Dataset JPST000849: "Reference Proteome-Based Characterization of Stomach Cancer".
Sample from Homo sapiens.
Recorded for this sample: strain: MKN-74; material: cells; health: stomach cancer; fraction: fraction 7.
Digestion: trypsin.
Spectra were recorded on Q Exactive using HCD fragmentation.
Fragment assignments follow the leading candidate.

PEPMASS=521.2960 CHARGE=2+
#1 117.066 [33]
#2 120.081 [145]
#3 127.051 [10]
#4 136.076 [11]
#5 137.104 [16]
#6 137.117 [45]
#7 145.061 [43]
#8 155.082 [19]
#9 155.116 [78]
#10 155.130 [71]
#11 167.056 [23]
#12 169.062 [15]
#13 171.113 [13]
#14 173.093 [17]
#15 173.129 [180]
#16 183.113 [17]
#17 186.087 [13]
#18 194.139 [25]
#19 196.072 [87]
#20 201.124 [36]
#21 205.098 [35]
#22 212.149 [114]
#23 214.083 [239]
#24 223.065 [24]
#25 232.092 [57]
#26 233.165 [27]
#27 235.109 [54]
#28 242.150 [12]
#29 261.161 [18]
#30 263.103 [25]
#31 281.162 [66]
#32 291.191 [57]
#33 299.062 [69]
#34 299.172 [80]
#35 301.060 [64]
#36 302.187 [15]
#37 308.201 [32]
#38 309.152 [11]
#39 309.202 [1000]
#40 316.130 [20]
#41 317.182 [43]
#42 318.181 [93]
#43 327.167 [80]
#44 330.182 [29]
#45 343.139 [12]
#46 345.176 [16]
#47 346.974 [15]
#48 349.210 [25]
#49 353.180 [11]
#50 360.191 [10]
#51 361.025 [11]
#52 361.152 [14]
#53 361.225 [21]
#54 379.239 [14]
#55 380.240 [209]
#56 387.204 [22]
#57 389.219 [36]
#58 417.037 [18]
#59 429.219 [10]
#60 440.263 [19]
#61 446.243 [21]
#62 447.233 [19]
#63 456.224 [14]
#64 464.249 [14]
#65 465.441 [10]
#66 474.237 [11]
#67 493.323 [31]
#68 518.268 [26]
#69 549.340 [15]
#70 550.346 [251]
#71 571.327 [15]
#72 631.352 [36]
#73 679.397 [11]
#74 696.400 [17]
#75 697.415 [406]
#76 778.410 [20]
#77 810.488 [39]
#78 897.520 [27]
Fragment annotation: 155.130: y1 +K[+8.0142], 212.149: y2 +G, 309.202: y3 +P, 380.240: y4 +A, 493.323: y5 +L, 550.346: y6 +G, 697.415: y7 +F, 349.210: y7++, 145.061: b2 +GS, 232.092: b3 +S, 345.176: b4 +I, 137.117: y1-H2O, 194.139: y2-H2O, 291.191: y3-H2O, 440.263: y9-H2O++, 127.051: b2-H2O, 214.083: b3-H2O, 327.167: b4-H2O, 474.237: b5-H2O, 117.066: a2, 317.182: a4, 155.082: PG internal, 171.113: GL internal, 173.129: SI-CO internal, 183.113: SI-H2O internal, 201.124: SI internal, 205.098: FG internal, 233.165: IF-CO internal, 242.150: GLA internal, 261.161: IF internal, 318.181: IFG internal, 389.219: FGLA internal, 120.081: immonium F
Assignment: GSSIFGLAPGK[+8.0142] (99%)
PTMs: a heavy SILAC label on K11
Molecular formula: C41[13C]6H76N10[15N]2O14
Explained intensity: 74%
Bonds covered: 9 of 10
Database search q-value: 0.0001
Measured neutral mass: 1040.577 Da
Order not shown by the fragments: G1-S2